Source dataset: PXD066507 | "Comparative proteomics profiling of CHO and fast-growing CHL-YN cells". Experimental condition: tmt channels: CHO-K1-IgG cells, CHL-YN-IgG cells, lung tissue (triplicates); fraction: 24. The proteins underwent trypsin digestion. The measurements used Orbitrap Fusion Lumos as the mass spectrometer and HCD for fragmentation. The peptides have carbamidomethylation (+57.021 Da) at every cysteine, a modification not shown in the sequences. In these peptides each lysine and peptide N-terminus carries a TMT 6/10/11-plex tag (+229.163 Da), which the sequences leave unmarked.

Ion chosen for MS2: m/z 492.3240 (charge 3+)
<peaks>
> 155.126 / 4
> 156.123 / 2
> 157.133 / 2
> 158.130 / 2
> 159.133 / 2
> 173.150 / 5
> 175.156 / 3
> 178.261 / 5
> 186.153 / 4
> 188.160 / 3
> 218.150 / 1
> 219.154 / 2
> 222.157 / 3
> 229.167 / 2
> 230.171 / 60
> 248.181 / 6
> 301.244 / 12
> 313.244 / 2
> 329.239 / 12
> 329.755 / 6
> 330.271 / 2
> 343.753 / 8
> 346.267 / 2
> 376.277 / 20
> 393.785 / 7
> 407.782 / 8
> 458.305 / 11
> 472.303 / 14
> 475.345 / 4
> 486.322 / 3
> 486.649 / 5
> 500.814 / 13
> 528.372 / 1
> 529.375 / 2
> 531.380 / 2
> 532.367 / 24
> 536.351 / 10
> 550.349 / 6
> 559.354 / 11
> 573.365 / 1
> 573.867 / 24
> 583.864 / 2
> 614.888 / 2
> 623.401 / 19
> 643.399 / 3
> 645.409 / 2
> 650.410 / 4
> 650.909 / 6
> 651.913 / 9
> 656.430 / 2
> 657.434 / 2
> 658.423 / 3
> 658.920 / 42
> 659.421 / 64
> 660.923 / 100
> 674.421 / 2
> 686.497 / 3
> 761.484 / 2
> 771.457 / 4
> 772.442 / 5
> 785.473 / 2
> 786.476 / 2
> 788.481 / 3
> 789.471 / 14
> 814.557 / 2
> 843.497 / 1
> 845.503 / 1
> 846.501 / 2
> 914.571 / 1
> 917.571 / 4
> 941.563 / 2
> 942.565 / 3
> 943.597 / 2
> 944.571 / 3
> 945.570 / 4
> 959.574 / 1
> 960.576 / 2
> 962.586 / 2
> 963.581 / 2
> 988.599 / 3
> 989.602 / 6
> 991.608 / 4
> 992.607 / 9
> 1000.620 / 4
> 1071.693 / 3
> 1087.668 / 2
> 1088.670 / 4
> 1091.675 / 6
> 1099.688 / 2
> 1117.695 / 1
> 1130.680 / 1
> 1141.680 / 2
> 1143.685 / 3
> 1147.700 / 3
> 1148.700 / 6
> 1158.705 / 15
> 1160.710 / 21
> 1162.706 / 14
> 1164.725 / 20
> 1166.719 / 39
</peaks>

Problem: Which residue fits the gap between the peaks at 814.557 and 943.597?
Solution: Between the peaks lies a gap of 129.040, matching glutamate (E), for which the residue mass is 129.043.

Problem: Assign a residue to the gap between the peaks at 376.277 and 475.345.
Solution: Peak-to-peak difference 99.068; matches valine (V), residue mass 99.068.

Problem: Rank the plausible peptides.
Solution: VKQEGVK
Estimated probability: 0.99

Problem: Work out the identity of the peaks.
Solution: 230.171 (whole tag), 301.244 (a1), 329.239 (b1), 343.753 (b2++), 376.277 (y1), 407.782 (b3++), 472.303 (b4++), 475.345 (y2), 486.322 (precursor-H2O+++), 486.649 (precursor-NH3+++), 500.814 (b5++), 532.367 (y3), 550.349 (b6++), 573.867 (y6++), 643.399 (y4-H2O), 686.497 (b2), 771.457 (y5-H2O), 772.442 (y5-NH3), 789.471 (y5), 814.557 (b3), 943.597 (b4), 1000.620 (b5), 1071.693 (a6), 1099.688 (b6)